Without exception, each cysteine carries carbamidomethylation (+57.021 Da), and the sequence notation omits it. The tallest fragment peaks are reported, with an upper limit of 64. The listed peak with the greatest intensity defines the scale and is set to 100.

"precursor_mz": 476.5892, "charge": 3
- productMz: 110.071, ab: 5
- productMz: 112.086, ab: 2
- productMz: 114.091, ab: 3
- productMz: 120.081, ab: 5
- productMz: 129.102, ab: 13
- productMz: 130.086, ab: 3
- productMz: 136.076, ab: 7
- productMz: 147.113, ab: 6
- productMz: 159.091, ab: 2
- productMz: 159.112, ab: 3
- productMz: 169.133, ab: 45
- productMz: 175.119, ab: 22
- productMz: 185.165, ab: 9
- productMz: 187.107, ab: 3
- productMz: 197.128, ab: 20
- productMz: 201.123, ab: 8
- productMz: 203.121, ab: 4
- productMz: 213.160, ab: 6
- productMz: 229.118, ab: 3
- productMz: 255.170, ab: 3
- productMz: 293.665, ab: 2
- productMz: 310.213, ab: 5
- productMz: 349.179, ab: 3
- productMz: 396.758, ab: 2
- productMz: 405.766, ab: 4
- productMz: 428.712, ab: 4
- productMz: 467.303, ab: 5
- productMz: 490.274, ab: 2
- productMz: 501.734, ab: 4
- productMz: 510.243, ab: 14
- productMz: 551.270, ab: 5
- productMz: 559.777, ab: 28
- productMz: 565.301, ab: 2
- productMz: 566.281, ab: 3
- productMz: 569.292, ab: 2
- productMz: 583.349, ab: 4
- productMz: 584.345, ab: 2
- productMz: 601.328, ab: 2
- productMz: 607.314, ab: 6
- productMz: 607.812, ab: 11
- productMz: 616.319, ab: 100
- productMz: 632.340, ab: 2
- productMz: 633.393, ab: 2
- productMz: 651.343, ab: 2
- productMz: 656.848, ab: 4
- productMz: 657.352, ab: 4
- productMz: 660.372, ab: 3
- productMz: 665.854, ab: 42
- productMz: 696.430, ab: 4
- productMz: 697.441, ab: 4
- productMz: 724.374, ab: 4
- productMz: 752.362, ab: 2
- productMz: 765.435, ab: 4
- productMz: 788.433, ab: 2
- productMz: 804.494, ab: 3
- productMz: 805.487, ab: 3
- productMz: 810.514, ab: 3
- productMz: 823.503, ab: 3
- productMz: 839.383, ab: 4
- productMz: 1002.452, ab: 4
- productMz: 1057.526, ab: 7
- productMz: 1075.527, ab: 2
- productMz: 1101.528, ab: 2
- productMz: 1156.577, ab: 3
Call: PVLVYSWHRDR (prob. 99%)
Modified residues: none; Formula: C66H98N20O16; Calculated monoisotopic mass: 1426.7470 Da; Error: -0.8 ppm; Explained intensity: 73%; Bonds covered: 6 of 10; Measured neutral mass: 1426.746 Da
What each peak is:
y1: 175.119
y6++: 428.712
y7++: 510.243
y8++: 559.777
y9++: 616.319
y10++: 665.854
b2: 197.128
b3: 310.213
y4-NH3: 566.281
y5-NH3: 752.362
y6-NH3: 839.383
y7-NH3: 1002.452
y7-NH3++: 501.734
y8-NH3: 1101.528
y8-NH3++: 551.270
y9-H2O++: 607.314
y9-NH3++: 607.812
y10-H2O++: 656.848
a2: 169.133
internal VL-CO: 185.165
internal VL: 213.160
immonium H: 110.071
immonium R-NH3: 112.086
immonium Y: 136.076
immonium W: 159.091
y10-H2O++ isotope: 657.352

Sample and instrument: The peptide ions were fragmented by HCD. The sample consists of synthetic peptides.